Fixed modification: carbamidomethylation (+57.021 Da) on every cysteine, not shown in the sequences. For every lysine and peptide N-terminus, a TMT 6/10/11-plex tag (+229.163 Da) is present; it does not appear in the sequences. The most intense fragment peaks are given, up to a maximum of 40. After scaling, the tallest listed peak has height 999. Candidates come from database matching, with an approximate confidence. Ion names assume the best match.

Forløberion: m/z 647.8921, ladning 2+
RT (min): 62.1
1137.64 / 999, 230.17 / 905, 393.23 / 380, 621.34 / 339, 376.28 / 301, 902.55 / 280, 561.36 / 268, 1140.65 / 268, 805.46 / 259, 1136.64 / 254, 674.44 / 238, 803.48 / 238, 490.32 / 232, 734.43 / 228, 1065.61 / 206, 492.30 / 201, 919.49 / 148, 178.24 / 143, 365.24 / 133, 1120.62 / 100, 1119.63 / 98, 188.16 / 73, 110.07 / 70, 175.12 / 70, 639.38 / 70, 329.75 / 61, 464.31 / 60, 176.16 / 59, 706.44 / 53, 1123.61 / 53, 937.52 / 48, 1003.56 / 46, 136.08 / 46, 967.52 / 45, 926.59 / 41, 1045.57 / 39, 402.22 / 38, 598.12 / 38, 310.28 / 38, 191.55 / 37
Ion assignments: 376.28: y1; 490.32: y2; 561.36: y3; 674.44: y4; 803.48: y5; 902.55: y6; 393.23: b1; 492.30: b2; 621.34: b3; 734.43: b4; 805.46: b5; 365.24: a1; 464.31: a2; 706.44: a4; 639.38: prec-NH3^2; 136.08: imm Y; 230.17: whole tag
Rank 1: YVELANK (confidence 0.99)
Chemical formula: C54[13C]8H101N11[15N]2O16; Monoisotopic mass: 1293.7698 Da; Mass error: -0.1 ppm; Matched intensity: 59%; Bonds covered: 6 of 6; Source protein: Angiotensin-converting enzyme (ACE, A0ABI7Z7Y4); Location: 815-821; Species: Felis catus; Precursor neutral mass: 1293.770 Da; Residues whose order the peaks leave open: none

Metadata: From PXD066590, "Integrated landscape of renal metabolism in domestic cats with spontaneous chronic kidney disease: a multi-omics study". The origin of the sample is Felis catus. Sample details: material: kidney cortex. The protease here was trypsin. Spectra were acquired on Orbitrap Fusion Lumos.